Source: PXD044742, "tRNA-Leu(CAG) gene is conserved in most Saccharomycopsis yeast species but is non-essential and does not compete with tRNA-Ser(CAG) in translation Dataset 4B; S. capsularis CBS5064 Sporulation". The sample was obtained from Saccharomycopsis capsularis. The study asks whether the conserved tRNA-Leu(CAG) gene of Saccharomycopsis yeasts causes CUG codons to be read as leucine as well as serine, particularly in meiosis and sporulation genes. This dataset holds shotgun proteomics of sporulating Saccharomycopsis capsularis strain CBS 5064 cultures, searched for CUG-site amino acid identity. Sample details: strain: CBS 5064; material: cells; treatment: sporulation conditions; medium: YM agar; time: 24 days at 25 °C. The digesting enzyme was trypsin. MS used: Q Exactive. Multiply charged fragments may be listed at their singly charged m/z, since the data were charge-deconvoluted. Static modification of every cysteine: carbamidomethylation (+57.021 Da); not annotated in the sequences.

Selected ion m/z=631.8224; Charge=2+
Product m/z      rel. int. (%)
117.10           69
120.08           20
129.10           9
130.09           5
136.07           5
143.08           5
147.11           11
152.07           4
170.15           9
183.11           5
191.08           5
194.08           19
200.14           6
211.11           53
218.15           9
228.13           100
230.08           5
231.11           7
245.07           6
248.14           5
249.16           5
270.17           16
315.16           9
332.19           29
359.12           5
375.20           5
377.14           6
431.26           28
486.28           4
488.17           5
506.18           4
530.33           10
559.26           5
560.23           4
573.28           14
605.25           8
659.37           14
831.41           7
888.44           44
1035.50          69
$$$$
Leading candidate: VQFGGDEVVNAK (confident)
Calculated monoisotopic mass: 1261.6303 Da
Precursor error: -0.0 ppm
Explained intensity: 72%
Cleavages seen: 9 of 11
Measured neutral mass: 1261.630 Da
Residues the ladder does not order: V1-Q2, G5-D6
Annotated peaks:
- 147.11: y1 +K
- 218.15: y2 +A
- 332.19: y3 +N
- 431.26: y4 +V
- 530.33: y5 +V
- 659.37: y6 +E
- 831.41: y8 +GD
- 888.44: y9 +G
- 1035.50: y10 +F
- 228.13: b2 +VQ
- 375.20: b3 +F
- 129.10: y1-H2O
- 130.09: y1-NH3
- 315.16: y3-NH3
- 573.28: y11-H2O²⁺
- 211.11: b2-NH3
- 200.14: a2
- 230.08: GGD internal
- 245.07: DE internal
- 359.12: GGDE internal
- 377.14: FGGD internal
- 120.08: imm. F